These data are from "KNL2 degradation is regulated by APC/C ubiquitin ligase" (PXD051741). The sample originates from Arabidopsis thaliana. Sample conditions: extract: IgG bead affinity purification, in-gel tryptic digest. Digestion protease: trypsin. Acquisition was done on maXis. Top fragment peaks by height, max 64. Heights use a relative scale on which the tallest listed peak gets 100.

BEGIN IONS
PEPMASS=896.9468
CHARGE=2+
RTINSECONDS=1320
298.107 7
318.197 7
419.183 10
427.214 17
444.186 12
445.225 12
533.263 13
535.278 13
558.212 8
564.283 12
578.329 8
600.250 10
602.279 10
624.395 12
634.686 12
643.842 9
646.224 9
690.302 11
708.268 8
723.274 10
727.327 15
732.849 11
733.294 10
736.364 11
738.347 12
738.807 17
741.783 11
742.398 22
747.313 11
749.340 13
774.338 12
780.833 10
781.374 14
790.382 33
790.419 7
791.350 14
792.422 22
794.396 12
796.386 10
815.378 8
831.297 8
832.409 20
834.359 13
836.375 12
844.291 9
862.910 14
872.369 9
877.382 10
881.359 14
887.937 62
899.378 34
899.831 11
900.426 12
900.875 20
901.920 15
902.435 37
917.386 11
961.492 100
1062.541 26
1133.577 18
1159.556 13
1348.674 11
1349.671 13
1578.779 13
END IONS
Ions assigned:
b4-H2O: 427.21
b4: 445.23
y16-NH3²⁺: 781.37
b8-NH3: 815.38
b8: 832.41
parent-H2O²⁺: 887.94
y10: 961.49
y11: 1062.54
y12: 1133.58
y14: 1348.67
y14 M+1: 1349.67
y16: 1578.78
Rank 1: TITESQATPASQASSSVK (confidence 85%); alternatively none of these (confidence 15%)
Modifications: none | Formula: C73H125N21O31 | Mass error: -3.3 ppm | Matched intensity: 32% | Specificity: one end was not made by the enzyme